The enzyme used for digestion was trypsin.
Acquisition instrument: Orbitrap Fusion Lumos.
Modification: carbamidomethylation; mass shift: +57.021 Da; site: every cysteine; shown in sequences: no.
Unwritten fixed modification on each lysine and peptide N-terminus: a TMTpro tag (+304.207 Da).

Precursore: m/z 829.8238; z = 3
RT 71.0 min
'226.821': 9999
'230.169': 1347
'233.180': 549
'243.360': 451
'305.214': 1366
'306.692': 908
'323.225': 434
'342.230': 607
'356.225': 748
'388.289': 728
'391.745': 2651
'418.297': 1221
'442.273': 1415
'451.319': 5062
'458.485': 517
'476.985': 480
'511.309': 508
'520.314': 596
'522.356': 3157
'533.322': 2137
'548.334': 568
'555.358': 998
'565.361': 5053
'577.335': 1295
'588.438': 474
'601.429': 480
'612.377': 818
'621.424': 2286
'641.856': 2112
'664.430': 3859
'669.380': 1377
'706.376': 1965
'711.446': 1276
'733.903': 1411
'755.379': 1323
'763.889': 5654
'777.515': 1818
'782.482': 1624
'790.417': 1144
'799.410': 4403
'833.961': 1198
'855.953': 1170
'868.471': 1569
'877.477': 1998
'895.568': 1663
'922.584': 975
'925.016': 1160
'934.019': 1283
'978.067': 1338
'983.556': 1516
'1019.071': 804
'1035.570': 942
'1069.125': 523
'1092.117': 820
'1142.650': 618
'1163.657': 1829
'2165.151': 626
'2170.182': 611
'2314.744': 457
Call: LDAGEKDT(+27.99)VTSIVAK (prob. 90%)
Modifications: formylation on T8
Calculated mass: 2486.4414 Da
Backbone bonds with an ion: 11 of 14
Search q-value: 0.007
Precursor neutral mass: 2486.450 Da
Stretches of unproven order: A3-E5, K6-D7
Matched peaks:
tag ion: 305.214
b(1): 418.297
y(1): 451.319
y(2): 522.356
b(2): 533.322
y(3): 621.424
b(7)(2+): 669.380
b(8)(2+): 733.903
b(5): 790.417
b(10)(2+): 833.961
b(11)-H2O(2+): 868.471
b(11)(2+): 877.477
y(6): 922.584
b(12)-H2O(2+): 925.016
b(12)(2+): 934.019
y(13)(2+): 978.067
b(13)(2+): 983.556
b(14)(2+): 1019.071
y(14)(2+): 1035.570